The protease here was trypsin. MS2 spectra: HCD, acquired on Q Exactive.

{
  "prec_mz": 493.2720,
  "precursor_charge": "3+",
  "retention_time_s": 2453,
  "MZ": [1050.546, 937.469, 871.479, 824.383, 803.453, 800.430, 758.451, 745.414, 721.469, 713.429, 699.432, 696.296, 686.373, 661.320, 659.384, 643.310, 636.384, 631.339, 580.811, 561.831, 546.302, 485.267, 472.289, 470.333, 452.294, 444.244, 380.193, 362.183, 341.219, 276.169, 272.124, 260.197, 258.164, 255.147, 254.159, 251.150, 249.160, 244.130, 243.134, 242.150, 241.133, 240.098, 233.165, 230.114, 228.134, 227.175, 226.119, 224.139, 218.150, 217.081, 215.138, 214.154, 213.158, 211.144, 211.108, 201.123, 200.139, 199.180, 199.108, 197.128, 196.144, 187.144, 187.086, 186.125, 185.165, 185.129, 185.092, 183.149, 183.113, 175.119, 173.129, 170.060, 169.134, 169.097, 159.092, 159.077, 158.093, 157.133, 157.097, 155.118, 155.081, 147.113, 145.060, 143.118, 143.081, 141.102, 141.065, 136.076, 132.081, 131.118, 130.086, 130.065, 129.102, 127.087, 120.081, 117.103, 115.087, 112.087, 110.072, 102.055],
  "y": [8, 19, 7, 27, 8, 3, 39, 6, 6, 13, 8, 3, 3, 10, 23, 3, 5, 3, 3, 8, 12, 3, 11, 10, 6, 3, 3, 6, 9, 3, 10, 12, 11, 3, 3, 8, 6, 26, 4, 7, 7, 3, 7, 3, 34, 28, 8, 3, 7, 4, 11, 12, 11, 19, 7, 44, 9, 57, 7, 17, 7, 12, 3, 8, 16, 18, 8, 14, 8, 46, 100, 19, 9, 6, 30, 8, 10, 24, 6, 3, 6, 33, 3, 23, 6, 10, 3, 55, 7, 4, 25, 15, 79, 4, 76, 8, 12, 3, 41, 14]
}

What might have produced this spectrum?
SLVQIIYDENRK
Posterior probability: 95%
Alternatives: SIVQIIYDENRK, 5%

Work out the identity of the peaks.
{"173.129": "a2", "129.102": "y1-H2O", "136.076": "imm Y", "201.123": "b2", "147.113": "y1", "824.383": "y6", "130.086": "y1-NH3", "937.469": "y7", "102.055": "imm E", "546.302": "y4", "661.320": "y5", "341.219": "internal-LVQ", "183.113": "b2-H2O", "1050.546": "y8", "580.811": "y9-H2O++", "112.087": "imm R-NH3", "643.310": "y5-H2O"}